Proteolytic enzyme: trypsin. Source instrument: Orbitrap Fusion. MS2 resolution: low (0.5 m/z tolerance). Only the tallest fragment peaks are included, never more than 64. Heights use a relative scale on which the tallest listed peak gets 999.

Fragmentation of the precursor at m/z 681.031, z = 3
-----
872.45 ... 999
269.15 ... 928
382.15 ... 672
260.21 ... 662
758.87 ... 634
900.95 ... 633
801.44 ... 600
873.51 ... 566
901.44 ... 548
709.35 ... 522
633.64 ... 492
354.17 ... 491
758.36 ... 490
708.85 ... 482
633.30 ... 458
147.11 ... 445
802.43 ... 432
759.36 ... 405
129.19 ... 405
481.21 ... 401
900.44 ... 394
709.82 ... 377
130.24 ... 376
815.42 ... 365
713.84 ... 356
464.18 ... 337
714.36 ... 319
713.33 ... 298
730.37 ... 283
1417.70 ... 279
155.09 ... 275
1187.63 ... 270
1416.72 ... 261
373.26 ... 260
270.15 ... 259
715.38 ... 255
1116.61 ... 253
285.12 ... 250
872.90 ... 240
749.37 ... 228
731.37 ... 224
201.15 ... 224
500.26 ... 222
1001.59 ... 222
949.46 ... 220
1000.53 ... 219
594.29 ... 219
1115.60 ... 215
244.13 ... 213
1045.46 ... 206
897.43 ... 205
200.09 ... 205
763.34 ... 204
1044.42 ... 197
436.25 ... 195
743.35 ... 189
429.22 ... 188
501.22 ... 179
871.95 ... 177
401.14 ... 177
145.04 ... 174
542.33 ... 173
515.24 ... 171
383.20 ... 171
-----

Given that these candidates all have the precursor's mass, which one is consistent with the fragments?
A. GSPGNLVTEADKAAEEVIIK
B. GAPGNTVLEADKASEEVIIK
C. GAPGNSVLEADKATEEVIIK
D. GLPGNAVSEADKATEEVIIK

Option: A; peptide: GSPGNLVTEADKAAEEVIIK.

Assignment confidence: confident
Ion assignments: 129.19 is y1-H2O, 145.04 is b2, 147.11 is y1, 260.21 is y2, 373.26 is y3, 401.14 is y7++, 464.18 is b10++, 594.29 is y11++, 633.30 is y18+++, 708.85 is y13++, 713.33 is y6-NH3, 730.37 is y6, 749.37 is y14-H2O++, 758.87 is y14++, 801.44 is y7, 815.42 is y15++, 871.95 is y16++, 872.45 is y8, 900.95 is y17++, 949.46 is y18++, 1000.53 is y9, 1115.60 is y10, 1416.72 is y13, 1417.70 is y13 isotope